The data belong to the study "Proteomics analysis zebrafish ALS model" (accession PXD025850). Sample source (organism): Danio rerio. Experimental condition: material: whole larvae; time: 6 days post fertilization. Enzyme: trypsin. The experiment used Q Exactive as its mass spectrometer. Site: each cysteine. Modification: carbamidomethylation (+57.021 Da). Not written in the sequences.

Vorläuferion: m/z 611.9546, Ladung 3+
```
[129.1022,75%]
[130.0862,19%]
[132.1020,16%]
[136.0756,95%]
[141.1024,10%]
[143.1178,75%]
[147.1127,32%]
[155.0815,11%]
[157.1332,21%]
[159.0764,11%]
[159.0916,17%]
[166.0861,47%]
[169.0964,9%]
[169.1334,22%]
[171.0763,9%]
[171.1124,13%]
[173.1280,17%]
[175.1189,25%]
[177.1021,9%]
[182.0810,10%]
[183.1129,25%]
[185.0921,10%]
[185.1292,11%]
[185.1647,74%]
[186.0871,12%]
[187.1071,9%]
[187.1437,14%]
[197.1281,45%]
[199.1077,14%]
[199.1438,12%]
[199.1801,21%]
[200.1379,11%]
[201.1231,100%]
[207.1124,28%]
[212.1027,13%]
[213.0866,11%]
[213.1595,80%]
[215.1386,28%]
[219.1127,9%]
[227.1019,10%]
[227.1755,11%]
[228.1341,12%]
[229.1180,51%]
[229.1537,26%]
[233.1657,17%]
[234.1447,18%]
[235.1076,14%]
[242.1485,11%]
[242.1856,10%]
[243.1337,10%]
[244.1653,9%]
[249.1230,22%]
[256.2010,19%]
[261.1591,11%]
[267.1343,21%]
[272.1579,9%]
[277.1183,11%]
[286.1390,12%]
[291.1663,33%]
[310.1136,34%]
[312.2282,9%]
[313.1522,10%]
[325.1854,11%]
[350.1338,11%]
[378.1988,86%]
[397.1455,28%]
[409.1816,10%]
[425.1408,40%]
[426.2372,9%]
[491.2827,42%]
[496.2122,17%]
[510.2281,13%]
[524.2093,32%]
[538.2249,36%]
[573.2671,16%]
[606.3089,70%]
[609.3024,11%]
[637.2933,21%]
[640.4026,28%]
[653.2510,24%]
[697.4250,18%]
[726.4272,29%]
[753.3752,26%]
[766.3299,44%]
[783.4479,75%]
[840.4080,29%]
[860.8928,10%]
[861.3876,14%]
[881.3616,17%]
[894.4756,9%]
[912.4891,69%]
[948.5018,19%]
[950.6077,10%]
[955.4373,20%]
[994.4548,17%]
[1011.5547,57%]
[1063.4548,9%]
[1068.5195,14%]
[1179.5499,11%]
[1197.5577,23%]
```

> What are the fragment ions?
129.1022 -> y1-H2O | 130.0862 -> y1-NH3 | 147.1127 -> y1 | 201.1231 -> a2 | 229.1180 -> b2 | 234.1447 -> y2 | 286.1390 -> b3 | 291.1663 -> y3 | 310.1136 -> GDH internal | 350.1338 -> DSF internal | 378.1988 -> y4 | 409.1816 -> GDHV internal | 425.1408 -> DGDH internal | 491.2827 -> y5 | 510.2281 -> a5 | 538.2249 -> b5 | 606.3089 -> y6 | 609.3024 -> a6 | 637.2933 -> b6 | 753.3752 -> y7 | 766.3299 -> b7 | 840.4080 -> y8 | 860.8928 -> y16++ | 861.3876 -> y16++ isotope | 955.4373 -> y9 | 994.4548 -> b9 | 1068.5195 -> y10 | 1179.5499 -> y11-H2O | 1197.5577 -> y11

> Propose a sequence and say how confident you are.
IDGDHVELDSFDISGSK
Match confidence: confident